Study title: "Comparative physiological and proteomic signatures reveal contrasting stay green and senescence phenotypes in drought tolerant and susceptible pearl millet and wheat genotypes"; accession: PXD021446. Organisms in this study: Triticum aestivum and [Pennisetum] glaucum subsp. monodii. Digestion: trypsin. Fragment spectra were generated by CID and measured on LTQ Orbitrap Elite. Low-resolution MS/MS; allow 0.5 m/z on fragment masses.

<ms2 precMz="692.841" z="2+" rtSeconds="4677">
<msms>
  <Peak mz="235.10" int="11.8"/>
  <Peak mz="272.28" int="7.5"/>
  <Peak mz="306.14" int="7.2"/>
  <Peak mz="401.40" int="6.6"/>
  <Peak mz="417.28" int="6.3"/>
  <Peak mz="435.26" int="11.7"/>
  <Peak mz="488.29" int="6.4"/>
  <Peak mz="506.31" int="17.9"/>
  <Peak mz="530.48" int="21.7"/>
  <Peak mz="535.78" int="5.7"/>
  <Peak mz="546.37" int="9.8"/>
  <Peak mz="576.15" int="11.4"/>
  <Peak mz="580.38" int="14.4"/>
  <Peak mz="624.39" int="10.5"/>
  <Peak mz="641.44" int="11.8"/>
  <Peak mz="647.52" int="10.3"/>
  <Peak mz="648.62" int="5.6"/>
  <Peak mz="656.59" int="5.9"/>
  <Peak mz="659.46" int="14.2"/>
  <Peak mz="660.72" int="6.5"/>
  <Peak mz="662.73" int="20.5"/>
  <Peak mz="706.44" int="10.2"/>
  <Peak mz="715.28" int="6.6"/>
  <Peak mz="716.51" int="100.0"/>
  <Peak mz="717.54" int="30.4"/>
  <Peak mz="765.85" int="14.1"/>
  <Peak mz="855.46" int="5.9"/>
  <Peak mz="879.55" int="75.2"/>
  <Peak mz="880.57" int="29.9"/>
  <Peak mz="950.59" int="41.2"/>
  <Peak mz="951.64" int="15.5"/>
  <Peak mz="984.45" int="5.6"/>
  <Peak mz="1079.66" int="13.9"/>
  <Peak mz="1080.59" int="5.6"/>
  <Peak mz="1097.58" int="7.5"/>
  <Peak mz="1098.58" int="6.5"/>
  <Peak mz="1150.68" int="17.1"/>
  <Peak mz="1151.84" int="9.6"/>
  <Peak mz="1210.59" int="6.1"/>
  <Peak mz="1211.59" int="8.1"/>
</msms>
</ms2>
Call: AYAEAYGEELLR [confident, 99%]
Formula: C62H93N15O21
Monoisotopic mass: 1383.6670 Da
Share of listed intensity explained: 79%
Cleavages seen: 10 of 11
Observed mass: 1383.667 Da
Stretches of unproven order: A1-Y2
Interpreted peaks: y3 at 401.40, y4 at 530.48, y5 at 659.46, y6 at 716.51, y7 at 879.55, y8 at 950.59, y9 at 1079.66, y10 at 1150.68, y10++ at 576.15, b2 at 235.10, b3 at 306.14, b4 at 435.26, b5 at 506.31, b8 at 855.46, b9 at 984.45, b10 at 1097.58, b11 at 1210.59, y5-H2O at 641.44, b4-H2O at 417.28, b5-H2O at 488.29, y6 iso1 at 717.54, y7 iso1 at 880.57, y8 iso1 at 951.64, y9 iso1 at 1080.59, b10 iso1 at 1098.58, y10 iso1 at 1151.84